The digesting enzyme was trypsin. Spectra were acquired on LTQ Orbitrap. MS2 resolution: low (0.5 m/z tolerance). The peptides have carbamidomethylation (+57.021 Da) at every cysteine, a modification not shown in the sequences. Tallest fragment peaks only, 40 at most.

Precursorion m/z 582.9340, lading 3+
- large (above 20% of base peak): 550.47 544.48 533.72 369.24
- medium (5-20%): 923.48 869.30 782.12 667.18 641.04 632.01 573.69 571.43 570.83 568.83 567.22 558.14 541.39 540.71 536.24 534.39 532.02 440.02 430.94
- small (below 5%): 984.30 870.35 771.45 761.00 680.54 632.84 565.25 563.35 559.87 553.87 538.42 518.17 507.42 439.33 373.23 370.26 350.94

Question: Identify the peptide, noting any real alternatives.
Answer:
* HTKPVSLDSDMS[+79.9663]PPR (high)

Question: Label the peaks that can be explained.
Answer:
m/z 369.24: y3+
m/z 370.26: y3+ iso1
m/z 373.23: b7-H2O++
m/z 430.94: b8-H2O++
m/z 440.02: b8++
m/z 518.17: y4-H2O+
m/z 536.24: y4+
m/z 550.47: prec-H3PO4+++
m/z 563.35: b5+
m/z 641.04: b12-H3PO4++
m/z 667.18: y5+
m/z 869.30: y7+
m/z 870.35: y7+ iso1
m/z 984.30: y8+

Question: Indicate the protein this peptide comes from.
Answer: At1g31870 (BUD13, Q9C6S8), residues 167 to 181; number of other genes with the same peptide: 3.

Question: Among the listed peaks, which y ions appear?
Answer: y3, y4, y5, y7 and y8.

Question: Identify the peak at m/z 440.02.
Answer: Identity of m/z 440.02: b8++ - the first 8 residues (HTKPVSLD), charge 2+.